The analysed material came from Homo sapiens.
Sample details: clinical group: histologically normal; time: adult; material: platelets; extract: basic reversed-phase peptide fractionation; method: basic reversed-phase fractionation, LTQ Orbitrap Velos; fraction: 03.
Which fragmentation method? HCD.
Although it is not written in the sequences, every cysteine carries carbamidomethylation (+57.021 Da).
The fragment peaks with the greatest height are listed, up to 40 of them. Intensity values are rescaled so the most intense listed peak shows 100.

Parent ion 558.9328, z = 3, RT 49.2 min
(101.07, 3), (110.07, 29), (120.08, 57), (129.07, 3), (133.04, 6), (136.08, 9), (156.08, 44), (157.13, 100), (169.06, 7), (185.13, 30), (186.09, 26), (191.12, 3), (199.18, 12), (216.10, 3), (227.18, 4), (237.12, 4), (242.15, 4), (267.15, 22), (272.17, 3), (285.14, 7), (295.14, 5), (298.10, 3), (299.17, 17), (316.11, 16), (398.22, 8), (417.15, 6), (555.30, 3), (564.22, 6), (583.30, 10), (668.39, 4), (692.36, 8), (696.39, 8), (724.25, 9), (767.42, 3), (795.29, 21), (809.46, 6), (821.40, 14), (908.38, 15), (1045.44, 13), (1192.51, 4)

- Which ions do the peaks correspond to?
  101.07 is immonium Q | 110.07 is immonium H | 120.08 is immonium F | 133.04 is immonium C(cam) | 156.08 is y1 | 157.13 is a2 | 185.13 is b2 | 186.09 is int(GQ) | 242.15 is b3 | 285.14 is int(FH) | 298.10 is y2-H2O | 299.17 is int(LGQ) | 316.11 is y2 | 398.22 is int(LFH) | 417.15 is y3 | 564.22 is y4 | 724.25 is y5 | 767.42 is b7 | 795.29 is y6 | 908.38 is y7 | 1045.44 is y8 | 1192.51 is y9

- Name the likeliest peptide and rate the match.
  ALGQLFHIACFTCH (99%)

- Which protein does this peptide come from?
  Zyxin (ZYX, Q15942), residues 400 to 413.

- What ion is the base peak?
  m/z: 157.13 | Ion: a2 | Description: the first 2 residues (AL), charge 1+, minus CO

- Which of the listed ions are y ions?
  y1, y2, y3, y4, y5, y6, y7, y8 and y9.

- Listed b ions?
  b2, b3 and b7.